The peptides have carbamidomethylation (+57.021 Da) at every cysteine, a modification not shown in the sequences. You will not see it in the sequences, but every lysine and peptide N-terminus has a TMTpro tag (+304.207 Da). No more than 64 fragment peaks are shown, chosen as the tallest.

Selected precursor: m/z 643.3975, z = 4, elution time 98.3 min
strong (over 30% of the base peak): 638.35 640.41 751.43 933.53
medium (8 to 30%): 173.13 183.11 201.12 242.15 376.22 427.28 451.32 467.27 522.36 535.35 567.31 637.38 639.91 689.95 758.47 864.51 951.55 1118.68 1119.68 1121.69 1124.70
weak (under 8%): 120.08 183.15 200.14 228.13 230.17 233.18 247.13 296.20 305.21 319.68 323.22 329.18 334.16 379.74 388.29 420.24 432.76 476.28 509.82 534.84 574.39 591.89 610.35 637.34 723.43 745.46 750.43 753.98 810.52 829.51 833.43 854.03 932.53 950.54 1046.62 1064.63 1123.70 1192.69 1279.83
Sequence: DFALLSLQVPLKDAK
P(correct): 0.99
Modifications: only the fixed ones
Formula: C101[13C]21H203N21[15N]6O31
Precursor error: -2.2 ppm
Share of listed intensity explained: 74%
Bonds covered: 14 of 14
Stretches of unproven order: none
Marked peaks: 451.32 -> y1; 522.36 -> y2; 637.38 -> y3; 535.35 -> y4^2; 591.89 -> y5^2; 1279.83 -> y6; 640.41 -> y6^2; 427.28 -> y6^3; 689.95 -> y7^2; 753.98 -> y8^2; 810.52 -> y9^2; 854.03 -> y10^2; 420.24 -> b1; 567.31 -> b2; 638.35 -> b3; 751.43 -> b4; 864.51 -> b5; 951.55 -> b6; 1064.63 -> b7; 1192.69 -> b8; 745.46 -> y8-17^2; 933.53 -> b6-18; 1046.62 -> b7-18; 610.35 -> a3; 723.43 -> a4; 173.13 -> internal LS-28; 183.11 -> internal LS-18; 200.14 -> internal QV-28; 201.12 -> internal LS; 228.13 -> internal QV; 242.15 -> internal LQ; 329.18 -> internal SLQ; 758.47 -> internal PLKD; 829.51 -> internal PLKDA; 120.08 -> immonium F; 305.21 -> cleaved tag

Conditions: The origin of the sample is Homo sapiens. The digestion used trypsin. Peptides were fragmented with HCD and the spectra were recorded on Orbitrap Exploris 480.